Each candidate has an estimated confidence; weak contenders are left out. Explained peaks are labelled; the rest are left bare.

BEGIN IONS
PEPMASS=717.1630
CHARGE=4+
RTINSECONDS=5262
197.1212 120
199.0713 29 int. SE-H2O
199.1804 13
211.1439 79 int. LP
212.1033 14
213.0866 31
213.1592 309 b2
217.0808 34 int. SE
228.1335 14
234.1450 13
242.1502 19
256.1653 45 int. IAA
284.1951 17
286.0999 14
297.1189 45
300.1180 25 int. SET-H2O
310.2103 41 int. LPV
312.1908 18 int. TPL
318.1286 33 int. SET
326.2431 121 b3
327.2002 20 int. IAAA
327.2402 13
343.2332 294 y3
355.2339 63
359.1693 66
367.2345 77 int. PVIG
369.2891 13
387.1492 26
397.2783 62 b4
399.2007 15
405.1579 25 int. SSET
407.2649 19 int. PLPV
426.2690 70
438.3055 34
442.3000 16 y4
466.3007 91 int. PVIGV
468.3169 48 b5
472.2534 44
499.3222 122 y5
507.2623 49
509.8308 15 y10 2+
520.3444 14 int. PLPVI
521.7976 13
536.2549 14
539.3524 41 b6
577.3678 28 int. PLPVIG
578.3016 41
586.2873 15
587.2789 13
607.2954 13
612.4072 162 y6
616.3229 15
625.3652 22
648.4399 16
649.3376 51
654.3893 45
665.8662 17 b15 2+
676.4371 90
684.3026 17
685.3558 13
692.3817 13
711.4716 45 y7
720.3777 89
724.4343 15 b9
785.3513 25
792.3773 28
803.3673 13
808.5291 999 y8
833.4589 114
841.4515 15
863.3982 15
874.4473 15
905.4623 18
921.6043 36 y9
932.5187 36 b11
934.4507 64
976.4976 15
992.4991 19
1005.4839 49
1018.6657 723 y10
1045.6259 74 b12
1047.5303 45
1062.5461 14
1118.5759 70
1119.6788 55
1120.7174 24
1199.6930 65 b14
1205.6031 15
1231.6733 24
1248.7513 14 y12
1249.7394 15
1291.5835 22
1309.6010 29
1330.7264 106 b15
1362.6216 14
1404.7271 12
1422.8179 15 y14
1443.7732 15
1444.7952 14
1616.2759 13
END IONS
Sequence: VIIAAAGGAAHLPGMISSETPLPVIGVPVK - confident, 99%
Mods: none
Elemental formula: C131H221N33O36S
Precursor error: +1.1 ppm
Matched intensity: 67%
Protein match: Phosphoribosylaminoimidazole carboxylase (SMACR_02914, A0A8S9A0F3)
Protein positions: 516-545
Protein's organism: Sordaria macrospora
Observed mass: 2864.623 Da
Order not shown by the fragments: V1-I2, G7-A9, A10-H11, P13-G14, E19-T20, P28-K30

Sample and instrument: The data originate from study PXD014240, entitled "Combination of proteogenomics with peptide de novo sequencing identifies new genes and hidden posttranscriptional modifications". Species sampled: Sordaria macrospora. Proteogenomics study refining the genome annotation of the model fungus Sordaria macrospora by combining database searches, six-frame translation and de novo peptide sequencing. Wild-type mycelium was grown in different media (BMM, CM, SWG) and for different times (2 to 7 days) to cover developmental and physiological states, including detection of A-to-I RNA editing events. The sample: strain: R19027 (wild type); genotype: wild type; genome: PRJNA391581; material: mycelium; time: 7 days; medium: BMM liquid medium; method: trypsin digestion, pH 8. Enzyme: trypsin.